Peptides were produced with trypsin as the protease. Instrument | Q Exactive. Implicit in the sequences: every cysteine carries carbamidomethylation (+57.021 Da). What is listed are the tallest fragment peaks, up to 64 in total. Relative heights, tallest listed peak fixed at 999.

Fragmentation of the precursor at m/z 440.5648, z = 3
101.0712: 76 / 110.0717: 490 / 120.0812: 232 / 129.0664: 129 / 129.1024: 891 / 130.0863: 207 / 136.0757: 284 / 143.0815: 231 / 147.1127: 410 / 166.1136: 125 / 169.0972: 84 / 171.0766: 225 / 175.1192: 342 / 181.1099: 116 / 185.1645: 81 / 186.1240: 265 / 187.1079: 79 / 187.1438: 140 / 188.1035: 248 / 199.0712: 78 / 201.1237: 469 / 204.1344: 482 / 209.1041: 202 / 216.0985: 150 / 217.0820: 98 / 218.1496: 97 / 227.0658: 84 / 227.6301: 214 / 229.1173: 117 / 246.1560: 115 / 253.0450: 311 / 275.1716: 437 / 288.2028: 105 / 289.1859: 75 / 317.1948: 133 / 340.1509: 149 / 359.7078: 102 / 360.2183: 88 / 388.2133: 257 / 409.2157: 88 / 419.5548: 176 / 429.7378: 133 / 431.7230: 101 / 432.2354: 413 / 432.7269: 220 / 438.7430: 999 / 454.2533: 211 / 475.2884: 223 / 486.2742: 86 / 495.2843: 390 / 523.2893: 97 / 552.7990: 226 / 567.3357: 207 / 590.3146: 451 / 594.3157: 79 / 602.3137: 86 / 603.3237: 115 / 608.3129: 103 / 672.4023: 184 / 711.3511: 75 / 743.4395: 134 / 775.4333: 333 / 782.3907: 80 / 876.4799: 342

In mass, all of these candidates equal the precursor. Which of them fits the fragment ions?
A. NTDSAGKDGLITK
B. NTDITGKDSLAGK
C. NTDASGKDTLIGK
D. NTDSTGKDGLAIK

(B)
Tally of matched b and y ions: 5 for A, 13 for B, 6 for C and 5 for D.

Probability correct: 99%
Peak labels: 101.0712 internal-AG-CO | 129.0664 internal-AG | 129.1024 y1-H2O | 130.0863 y1-NH3 | 147.1127 y1 | 186.1240 y2-H2O | 187.1079 y2-NH3 | 188.1035 a2 | 199.0712 b2-NH3 | 201.1237 internal-SL | 204.1344 y2 | 216.0985 b2 | 217.0820 internal-TD | 229.1173 internal-DI | 275.1716 y3 | 359.7078 y7^2+ | 429.7378 y9-H2O^2+ | 438.7430 y9^2+ | 475.2884 y5 | 495.2843 y10^2+ | 552.7990 y11^2+ | 590.3146 y6 | 594.3157 y12-H2O^2+ | 603.3237 y12^2+ | 775.4333 y8 | 876.4799 y9